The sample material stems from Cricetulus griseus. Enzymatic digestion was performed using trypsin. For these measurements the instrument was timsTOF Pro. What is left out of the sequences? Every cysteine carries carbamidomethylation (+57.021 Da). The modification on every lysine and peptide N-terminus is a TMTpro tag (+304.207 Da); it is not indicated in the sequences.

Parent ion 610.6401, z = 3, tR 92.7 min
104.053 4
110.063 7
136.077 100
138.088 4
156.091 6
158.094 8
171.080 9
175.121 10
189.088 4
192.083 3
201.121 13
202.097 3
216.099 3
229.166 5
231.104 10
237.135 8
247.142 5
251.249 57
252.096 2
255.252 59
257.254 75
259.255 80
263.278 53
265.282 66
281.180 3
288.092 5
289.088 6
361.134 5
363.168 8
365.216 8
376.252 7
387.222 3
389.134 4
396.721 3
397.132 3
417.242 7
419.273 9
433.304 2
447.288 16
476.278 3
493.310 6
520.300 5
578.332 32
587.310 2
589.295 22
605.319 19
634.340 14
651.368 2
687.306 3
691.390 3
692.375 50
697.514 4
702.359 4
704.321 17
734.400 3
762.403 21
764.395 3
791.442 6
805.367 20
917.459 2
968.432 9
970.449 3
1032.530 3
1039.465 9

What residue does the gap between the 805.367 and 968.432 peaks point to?
Measured gap 163.065 versus residue mass 163.063: a match to tyrosine (Y).

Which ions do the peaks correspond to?
175.121 -> y1, 417.242 -> y3, 589.295 -> y5, 704.321 -> y6, 805.367 -> y7, 968.432 -> y8, 1039.465 -> y9, 376.252 -> b1, 447.288 -> b2, 578.332 -> b3, 692.375 -> b4, 791.442 -> b5, 158.094 -> y1-NH3, 687.306 -> y6-NH3, 104.053 -> immonium M, 136.077 -> immonium Y

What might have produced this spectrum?
AAMNVAYTDGDLER
Posterior probability: 99%
Other possibilities: none in contention

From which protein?
Multifunctional protein CAD (Cad, A0A9J7GDP4), residues 1096 to 1109; number of other genes with the same peptide: 1.

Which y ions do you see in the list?
y1, y3, y5, y6, y7, y8 and y9.

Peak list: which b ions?
b1, b2, b3, b4 and b5.